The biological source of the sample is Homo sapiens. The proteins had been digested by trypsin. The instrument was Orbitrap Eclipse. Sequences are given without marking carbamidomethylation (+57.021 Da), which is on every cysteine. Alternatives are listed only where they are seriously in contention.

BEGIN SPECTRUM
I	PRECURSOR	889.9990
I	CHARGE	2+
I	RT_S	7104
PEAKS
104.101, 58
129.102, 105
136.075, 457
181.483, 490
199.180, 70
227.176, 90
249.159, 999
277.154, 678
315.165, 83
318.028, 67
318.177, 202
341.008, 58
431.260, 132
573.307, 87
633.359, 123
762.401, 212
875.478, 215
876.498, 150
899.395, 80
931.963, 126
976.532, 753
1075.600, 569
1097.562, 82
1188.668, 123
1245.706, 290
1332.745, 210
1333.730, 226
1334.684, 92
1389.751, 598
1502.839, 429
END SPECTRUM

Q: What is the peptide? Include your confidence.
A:
1. YILGSGLVTLETTIGNK (prob. 0.99)

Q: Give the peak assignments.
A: 318.177: y3 | 431.260: y4 | 633.359: y6 | 762.401: y7 | 875.478: y8 | 976.532: y9 | 1075.600: y10 | 1188.668: y11 | 1245.706: y12 | 1332.745: y13 | 1389.751: y14 | 1502.839: y15 | 277.154: b2 | 129.102: y1-H2O | 573.307: b6-H2O | 249.159: a2 | 199.180: internal IL-CO | 227.176: internal IL | 315.165: internal LGSG | 136.075: immonium Y

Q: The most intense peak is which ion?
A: The ion observed at m/z 249.159 is a2. It represents the first 2 residues (YI), charge 1+, minus CO.

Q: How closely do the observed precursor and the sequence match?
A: Theory gives m/z 889.9986; the error is then +0.5 ppm.